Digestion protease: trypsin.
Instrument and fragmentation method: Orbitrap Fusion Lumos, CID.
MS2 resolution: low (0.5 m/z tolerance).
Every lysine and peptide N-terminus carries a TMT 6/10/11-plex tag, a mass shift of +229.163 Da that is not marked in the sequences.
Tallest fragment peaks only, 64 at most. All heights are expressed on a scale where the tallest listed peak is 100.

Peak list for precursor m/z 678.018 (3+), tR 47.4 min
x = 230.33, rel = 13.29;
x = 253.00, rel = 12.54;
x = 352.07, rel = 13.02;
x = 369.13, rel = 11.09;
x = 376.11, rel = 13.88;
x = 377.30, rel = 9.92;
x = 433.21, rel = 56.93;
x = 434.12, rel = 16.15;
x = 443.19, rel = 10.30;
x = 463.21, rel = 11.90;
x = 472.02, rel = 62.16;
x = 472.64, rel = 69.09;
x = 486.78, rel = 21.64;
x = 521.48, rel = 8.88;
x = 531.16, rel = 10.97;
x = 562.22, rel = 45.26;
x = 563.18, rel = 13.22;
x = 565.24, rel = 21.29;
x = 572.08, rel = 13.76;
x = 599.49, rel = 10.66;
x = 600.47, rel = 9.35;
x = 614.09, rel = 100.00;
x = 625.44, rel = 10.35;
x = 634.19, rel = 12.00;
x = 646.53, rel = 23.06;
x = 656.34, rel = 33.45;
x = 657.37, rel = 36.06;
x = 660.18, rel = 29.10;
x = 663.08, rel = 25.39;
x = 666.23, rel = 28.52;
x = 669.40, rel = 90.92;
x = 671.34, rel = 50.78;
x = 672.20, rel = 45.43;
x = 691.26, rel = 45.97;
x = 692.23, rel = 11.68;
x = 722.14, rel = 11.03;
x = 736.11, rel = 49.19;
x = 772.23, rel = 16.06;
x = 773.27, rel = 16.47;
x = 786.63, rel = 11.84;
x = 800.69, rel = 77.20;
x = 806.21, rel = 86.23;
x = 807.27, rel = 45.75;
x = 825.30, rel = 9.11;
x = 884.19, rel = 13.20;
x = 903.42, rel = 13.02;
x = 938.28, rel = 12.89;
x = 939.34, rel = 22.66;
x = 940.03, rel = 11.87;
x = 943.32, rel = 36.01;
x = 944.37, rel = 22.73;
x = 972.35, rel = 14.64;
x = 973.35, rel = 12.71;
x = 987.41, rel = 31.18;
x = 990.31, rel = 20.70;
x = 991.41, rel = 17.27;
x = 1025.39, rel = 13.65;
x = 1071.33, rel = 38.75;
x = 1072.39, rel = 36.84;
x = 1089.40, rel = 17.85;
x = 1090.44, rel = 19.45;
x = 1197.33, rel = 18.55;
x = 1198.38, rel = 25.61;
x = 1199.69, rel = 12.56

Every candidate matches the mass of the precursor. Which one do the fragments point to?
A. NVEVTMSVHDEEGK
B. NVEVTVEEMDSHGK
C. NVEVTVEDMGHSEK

Candidate A. The b and y ion matches total 19 for A, 9 for B and 7 for C.

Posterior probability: 99%
Labelled peaks:
y1 +K	376.11
y2 +G	433.21
y3 +E	562.22
y4 +E	691.26
y5 +D	806.21
y6 +H	943.32
y8++ +SV	565.24
b2 +NV	443.19
b3 +E	572.08
b5 +VT	772.23
b6 +M	903.42
b7 +S	990.31
b8 +V	1089.40
b9++ +H	614.09
b11++ +DE	736.11
b12++ +E	800.69
y7-NH3	1025.39
b7-H2O++	486.78
b4 or b10++	671.34
y2 iso1	434.12
y3 iso1	563.18
y4 iso1	692.23
y5 iso1	807.27
y6 iso1	944.37